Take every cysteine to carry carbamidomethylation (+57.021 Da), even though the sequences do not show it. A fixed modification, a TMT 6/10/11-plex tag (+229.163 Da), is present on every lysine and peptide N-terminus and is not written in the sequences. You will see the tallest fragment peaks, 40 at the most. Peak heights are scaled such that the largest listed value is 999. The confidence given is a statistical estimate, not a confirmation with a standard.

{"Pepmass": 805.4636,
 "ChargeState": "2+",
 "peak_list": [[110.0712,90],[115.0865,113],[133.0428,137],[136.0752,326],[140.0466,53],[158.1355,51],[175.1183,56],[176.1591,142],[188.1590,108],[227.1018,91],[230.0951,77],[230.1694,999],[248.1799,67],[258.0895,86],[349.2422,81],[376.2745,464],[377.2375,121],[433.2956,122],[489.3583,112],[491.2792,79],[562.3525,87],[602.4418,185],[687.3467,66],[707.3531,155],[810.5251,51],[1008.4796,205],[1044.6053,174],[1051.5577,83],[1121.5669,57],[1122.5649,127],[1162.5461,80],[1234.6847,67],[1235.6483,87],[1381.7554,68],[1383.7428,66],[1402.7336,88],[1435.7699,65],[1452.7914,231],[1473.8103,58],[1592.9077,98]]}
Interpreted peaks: {"376.2745": "y1 +K", "489.3583": "y2 +I", "602.4418": "y3 +I", "377.2375": "b1 +F", "491.2792": "b2 +N", "707.3531": "b4 +SE", "1008.4796": "b7 +VSD", "1121.5669": "b8 +I", "349.2422": "a1", "230.1694": "tag ion"}
Possible sequences:
  FNSEVSDIIK [high]
PTMs: only the fixed ones | Chemical formula: C67[13C]8H122N14[15N]2O22 | Monoisotopic mass: 1608.9129 Da | Explained intensity: 45% | Bonds covered: 6 of 9 | Protein: AAA+ ATPase domain-containing protein (NEMVEDRAFT_v1g135061, A7SWB3) | Residues: 2040-2049 | Protein's organism: Nematostella vectensis | Residues the ladder does not order: S3-E4, V5-D7

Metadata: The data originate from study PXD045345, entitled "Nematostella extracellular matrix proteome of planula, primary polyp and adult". The material is from Nematostella vectensis. Experimental condition: material: decellularized mesoglea (extracellular matrix). The proteins had been digested by trypsin. Instrument used: Q Exactive.